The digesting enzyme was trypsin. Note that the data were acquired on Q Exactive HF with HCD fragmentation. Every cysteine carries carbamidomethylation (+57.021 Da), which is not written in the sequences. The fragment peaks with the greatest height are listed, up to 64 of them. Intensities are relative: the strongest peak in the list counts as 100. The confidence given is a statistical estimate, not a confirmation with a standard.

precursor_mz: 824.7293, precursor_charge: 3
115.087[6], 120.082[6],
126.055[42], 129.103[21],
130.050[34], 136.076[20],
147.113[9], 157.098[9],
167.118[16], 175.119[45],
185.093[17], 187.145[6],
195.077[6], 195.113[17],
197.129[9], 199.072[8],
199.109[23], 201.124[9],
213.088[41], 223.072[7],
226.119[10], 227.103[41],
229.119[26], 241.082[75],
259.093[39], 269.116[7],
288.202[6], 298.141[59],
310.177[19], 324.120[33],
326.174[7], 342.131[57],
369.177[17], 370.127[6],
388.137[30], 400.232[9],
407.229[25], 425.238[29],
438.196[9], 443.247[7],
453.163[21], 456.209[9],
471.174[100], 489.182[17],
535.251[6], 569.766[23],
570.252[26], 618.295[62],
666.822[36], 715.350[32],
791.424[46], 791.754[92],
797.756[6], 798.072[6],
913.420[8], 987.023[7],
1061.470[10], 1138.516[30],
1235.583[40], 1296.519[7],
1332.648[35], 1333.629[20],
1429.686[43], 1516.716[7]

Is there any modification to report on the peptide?
Yep: acetylation on the N-terminus.

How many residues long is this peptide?
The peptide has 22 residues.

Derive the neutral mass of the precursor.
Applying (m/z − 1.00728) × 3 yields 2471.166 Da.

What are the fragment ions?
175.12: y1+; 913.42: y7+; 1138.52: y9+; 569.77: y9++; 1235.58: y10+; 618.30: y10++; 1332.65: y11+; 666.82: y11++; 1429.69: y12+; 715.35: y12++; 1516.72: y13+; 130.05: b1+; 259.09: b2+; 388.14: b3+; 489.18: b4+; 241.08: b2-H2O+; 370.13: b3-H2O+; 471.17: b4-H2O+; 157.10: internal SP-CO; 167.12: internal PP-CO; 185.09: internal SP; 195.11: internal PP; 197.13: internal VP; 199.11: internal PE-CO; 201.12: internal TV; 226.12: internal PQ; 227.10: internal PE; 298.14: internal PEA; 326.17: internal VPE; 369.18: internal PEAA; 456.21: internal PEAAS; 120.08: immonium F; 136.08: immonium Y

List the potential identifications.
{"[Acetyl]-SEETVPEAASPPPPQGQQYFDR": "90%"}